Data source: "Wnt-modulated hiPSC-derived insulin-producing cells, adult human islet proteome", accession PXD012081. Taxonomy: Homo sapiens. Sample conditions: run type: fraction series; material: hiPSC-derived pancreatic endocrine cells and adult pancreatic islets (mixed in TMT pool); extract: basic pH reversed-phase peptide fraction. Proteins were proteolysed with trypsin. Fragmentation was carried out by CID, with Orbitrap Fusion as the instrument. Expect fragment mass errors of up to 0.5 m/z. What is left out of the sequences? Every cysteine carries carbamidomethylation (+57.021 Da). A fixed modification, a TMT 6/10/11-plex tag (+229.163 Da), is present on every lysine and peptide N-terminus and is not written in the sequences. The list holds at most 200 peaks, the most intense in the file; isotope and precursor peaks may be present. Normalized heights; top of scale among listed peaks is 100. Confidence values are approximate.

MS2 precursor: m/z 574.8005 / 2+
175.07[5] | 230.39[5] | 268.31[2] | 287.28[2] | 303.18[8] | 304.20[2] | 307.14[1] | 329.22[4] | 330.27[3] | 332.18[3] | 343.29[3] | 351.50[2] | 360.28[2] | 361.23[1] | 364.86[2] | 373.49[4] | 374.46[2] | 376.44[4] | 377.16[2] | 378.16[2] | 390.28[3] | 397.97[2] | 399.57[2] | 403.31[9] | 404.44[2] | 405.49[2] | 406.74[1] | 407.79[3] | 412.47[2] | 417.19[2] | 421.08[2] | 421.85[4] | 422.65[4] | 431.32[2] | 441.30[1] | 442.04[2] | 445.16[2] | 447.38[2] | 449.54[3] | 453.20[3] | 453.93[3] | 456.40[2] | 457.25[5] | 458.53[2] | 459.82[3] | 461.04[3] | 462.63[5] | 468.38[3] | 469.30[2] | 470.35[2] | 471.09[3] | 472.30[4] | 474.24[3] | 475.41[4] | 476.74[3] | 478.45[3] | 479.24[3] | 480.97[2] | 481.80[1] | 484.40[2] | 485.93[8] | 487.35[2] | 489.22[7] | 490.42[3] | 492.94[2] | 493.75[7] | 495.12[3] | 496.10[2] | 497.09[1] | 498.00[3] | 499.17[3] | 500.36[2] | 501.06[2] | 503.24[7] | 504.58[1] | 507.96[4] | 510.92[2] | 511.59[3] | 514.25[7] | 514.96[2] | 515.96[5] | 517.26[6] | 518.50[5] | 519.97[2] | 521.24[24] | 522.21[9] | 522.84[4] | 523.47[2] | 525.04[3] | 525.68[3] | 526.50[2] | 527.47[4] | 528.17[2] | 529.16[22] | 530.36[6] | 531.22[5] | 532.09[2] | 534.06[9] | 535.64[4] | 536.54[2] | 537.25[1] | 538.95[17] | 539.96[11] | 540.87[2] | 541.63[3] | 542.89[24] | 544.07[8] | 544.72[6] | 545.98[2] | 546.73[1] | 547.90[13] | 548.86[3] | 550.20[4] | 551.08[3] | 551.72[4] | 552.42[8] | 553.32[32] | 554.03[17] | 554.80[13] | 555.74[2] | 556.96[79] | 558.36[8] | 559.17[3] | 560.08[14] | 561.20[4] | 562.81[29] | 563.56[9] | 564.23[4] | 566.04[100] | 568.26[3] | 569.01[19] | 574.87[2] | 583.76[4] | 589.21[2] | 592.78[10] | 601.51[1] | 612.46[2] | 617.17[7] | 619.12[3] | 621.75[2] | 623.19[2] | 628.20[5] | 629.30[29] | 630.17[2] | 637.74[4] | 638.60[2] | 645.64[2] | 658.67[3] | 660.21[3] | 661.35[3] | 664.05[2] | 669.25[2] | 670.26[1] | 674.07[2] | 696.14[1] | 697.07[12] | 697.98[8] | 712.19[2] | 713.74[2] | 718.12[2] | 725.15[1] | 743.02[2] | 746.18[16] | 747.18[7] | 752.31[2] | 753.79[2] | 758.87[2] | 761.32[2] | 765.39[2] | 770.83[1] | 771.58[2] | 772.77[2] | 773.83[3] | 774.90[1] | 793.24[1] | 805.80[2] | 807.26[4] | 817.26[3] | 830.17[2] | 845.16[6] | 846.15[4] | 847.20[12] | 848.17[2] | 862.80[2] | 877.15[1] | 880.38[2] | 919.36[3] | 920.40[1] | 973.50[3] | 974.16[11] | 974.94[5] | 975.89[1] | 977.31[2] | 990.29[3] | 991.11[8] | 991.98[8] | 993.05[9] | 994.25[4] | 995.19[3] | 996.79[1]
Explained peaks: 175.07 y1 +R, 403.31 y3 +VE, 660.21 y5 +QE, 489.22 b2 +CV, 617.17 b3 +Q, 746.18 b4 +E, 974.16 b6 +VE, 471.09 b2-H2O, 566.04 precursor-H2O++, 404.44 y3 13C, 490.42 b2 13C, 747.18 b4 13C
Best match: CVQEVER
Estimated confidence: 85%
Also possible: another sequence or form [15%]
Modifications: only the fixed ones
Theoretical neutral mass: 1147.5858 Da
Precursor mass error: +0.5 ppm
Explained intensity: 16%
Backbone bonds with an ion: 4 of 6
Measured neutral mass: 1147.586 Da
Order not shown by the fragments: C1-V2, V5-E6